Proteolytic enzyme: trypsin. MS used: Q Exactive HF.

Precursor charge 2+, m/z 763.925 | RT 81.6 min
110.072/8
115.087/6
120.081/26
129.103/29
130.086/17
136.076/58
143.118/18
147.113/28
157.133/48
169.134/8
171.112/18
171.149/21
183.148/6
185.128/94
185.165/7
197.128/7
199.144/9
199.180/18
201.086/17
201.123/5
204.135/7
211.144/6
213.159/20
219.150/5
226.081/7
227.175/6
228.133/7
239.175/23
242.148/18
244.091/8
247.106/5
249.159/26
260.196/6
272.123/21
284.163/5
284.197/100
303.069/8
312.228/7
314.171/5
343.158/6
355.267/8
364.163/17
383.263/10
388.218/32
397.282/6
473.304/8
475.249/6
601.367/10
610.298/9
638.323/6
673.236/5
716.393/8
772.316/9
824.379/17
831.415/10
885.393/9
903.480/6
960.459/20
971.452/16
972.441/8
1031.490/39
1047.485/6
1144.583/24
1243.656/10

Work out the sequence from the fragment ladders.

Neutral mass 1525.835 Da (precursor m/z 763.925, 2+).

Take water plus a proton (19.018) as the start and read the y series from the C-terminus:
y1 147.113: +128.095 = K
y2 260.196: +113.083 = L/I
y4 473.304: +213.108 = a gap that fits G + R, or N + V (order open)
y5 601.367: +128.063 = Q
y6 716.393: +115.026 = D
y7 831.415: +115.022 = D
y8 960.459: +129.044 = E
y9 1031.490: +71.031 = A
y10 1144.583: +113.093 = L/I
y11 1243.656: +99.073 = V
From the last y ion to the whole peptide (MH+): 283.19 = an unassigned stretch

b-ion ladder, read starting at the N-terminus, from a single proton (1.007):
b2 185.128: +184.121 = a gap that fits A + L/I (order open)
b3 284.197: +99.069 = V
b4 383.263: +99.066 = V

These steps get as far as [gap 184.121]VVLAEDDQ[gap 213.108]LK, leaving the gaps open. Each L may be isoleucine.

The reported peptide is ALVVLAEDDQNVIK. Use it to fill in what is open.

184.121 Da is AL, whose residues add up to 184.121.
213.108 Da is NV, whose residues add up to 213.111.
The peptide's calculated mass is 1525.835 Da.

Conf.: secure
Fragment assignments:
129.103,y1-H2O
130.086,y1-NH3
147.113,y1
157.133,a2
171.149,internal-VV-CO
185.128,b2
185.165,internal-LV-CO
199.144,internal-VV
201.086,internal-AE
213.159,internal-LV
244.091,internal-DQ
260.196,y2
284.197,b3
312.228,internal-LVV
314.171,internal-LAE
355.267,a4
383.263,b4
473.304,y4
601.367,y5
716.393,y6
831.415,y7
960.459,y8
1031.490,y9
1144.583,y10
1243.656,y11